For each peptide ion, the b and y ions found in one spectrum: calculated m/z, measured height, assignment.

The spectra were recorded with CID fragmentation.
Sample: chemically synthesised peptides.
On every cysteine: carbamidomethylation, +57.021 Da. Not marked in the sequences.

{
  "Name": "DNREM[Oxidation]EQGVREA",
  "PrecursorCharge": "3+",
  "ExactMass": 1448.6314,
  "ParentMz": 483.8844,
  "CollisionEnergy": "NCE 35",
  "ions": [[230.077, 3, "b2"], [258.114, 2, "b4^2+"], [266.148, 2, "y5^2+"], [330.177, 9, "y6^2+"], [331.632, 9, "b5^2+"], [375.199, 18, "y3"], [386.178, 12, "b3"], [394.698, 4, "y7^2+"], [396.153, 27, "b6^2+"], [460.182, 76, "b7^2+"], [468.216, 8, "y8^2+"], [474.267, 21, "y4"], [515.221, 9, "b4"], [531.289, 100, "y5"], [532.737, 32, "y9^2+"], [538.227, 7, "b9^2+"], [610.788, 18, "y10^2+"], [616.278, 7, "b10^2+"], [659.347, 18, "y6"], [662.256, 13, "b5"], [680.799, 23, "b11^2+"], [788.390, 5, "y7"], [791.299, 9, "b6"]]
}

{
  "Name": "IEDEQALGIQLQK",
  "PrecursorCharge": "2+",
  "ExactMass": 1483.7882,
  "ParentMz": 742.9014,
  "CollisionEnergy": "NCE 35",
  "ions": [[243.134, 3, "b2"], [275.171, 3, "y2"], [358.161, 4, "b3"], [388.255, 12, "y3"], [487.203, 4, "b4"], [499.803, 9, "y9^2+"], [516.314, 49, "y4"], [615.262, 8, "b5"], [621.838, 1, "y11^2+"], [629.398, 11, "y5"], [686.299, 100, "b6"], [799.504, 62, "y7"], [856.405, 11, "b8"], [870.541, 23, "y8"], [969.489, 37, "b9"], [998.599, 9, "y9"], [1097.547, 12, "b10"], [1127.642, 3, "y10"], [1210.631, 8, "b11"], [1242.669, 13, "y11"], [1338.690, 11, "b12"]]
}

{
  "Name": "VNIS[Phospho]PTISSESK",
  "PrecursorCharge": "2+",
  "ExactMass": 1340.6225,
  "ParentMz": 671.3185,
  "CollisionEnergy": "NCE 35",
  "ions": [[214.119, 3, "b2"], [234.145, 3, "y2"], [327.203, 3, "b3"], [363.187, 1, "y3"], [424.722, 1, "y8^2+"], [450.219, 4, "y4"], [494.201, 3, "b4"], [508.221, 1, "y9^2+"], [537.251, 20, "y5"], [564.763, 15, "y10^2+"], [591.254, 3, "b5"], [621.784, 100, "y11^2+"], [650.336, 7, "y6"], [751.383, 1, "y7"], [805.386, 3, "b7"], [848.436, 15, "y8"], [892.418, 1, "b8"], [1015.434, 10, "y9"], [1108.492, 2, "b10"], [1128.518, 7, "y10"], [1195.524, 2, "b11"]]
}

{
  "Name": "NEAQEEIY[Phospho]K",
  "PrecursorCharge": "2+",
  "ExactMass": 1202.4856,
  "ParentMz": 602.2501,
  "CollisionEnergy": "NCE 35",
  "ions": [[244.093, 30, "b2"], [315.130, 19, "b3"], [390.142, 23, "y2"], [443.188, 7, "b4"], [445.189, 3, "y6^2+"], [480.707, 5, "y7^2+"], [503.227, 13, "y3"], [545.229, 16, "y8^2+"], [572.231, 8, "b5"], [632.269, 11, "y4"], [701.274, 5, "b6"], [761.312, 32, "y5"], [814.358, 7, "b7"], [889.370, 16, "y6"], [960.407, 100, "y7"], [1057.387, 4, "b8"]]
}

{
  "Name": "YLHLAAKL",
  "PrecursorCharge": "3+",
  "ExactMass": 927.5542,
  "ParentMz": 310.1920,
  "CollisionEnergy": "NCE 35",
  "ions": [[132.102, 2, "y1"], [258.181, 7, "y5^2+"], [260.197, 2, "y2"], [264.152, 2, "b4^2+"], [277.155, 2, "b2"], [299.671, 1, "b5^2+"], [326.711, 18, "y6^2+"], [331.234, 7, "y3"], [383.253, 100, "y7^2+"], [399.237, 2, "b7^2+"], [402.271, 6, "y4"], [414.214, 7, "b3"], [515.355, 4, "y5"]]
}

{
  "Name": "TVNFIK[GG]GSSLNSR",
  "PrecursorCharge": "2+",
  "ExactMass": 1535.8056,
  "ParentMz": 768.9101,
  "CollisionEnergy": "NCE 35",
  "ions": [[262.151, 6, "y2"], [315.166, 6, "b3"], [360.685, 1, "y7^2+"], [376.194, 8, "y3"], [462.235, 14, "b4"], [481.754, 3, "y8^2+"], [489.278, 8, "y4"], [538.296, 6, "y9^2+"], [575.319, 8, "b5"], [576.310, 19, "y5"], [581.317, 1, "b10^2+"], [611.831, 9, "y10^2+"], [663.342, 13, "y6"], [668.852, 58, "y11^2+"], [718.386, 2, "y12^2+"], [720.363, 100, "y7"], [817.457, 23, "b6"], [874.478, 4, "b7"], [961.510, 7, "b8"], [962.501, 62, "y8"], [1048.542, 3, "b9"], [1075.585, 21, "y9"], [1161.626, 5, "b10"], [1222.654, 9, "y10"], [1275.669, 4, "b11"], [1336.697, 5, "y11"], [1362.701, 2, "b12"]]
}

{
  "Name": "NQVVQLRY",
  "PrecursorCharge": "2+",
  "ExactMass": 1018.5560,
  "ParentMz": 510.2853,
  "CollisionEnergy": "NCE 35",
  "ions": [[182.081, 10, "y1"], [243.109, 64, "b2"], [290.166, 2, "y4^2+"], [338.182, 21, "y2"], [339.700, 4, "y5^2+"], [342.177, 62, "b3"], [389.235, 1, "y6^2+"], [419.748, 86, "b7^2+"], [441.246, 25, "b4"], [451.266, 31, "y3"], [453.264, 17, "y7^2+"], [569.304, 7, "b5"], [579.325, 45, "y4"], [678.393, 100, "y5"], [682.388, 9, "b6"], [777.462, 100, "y6"], [838.489, 12, "b7"]]
}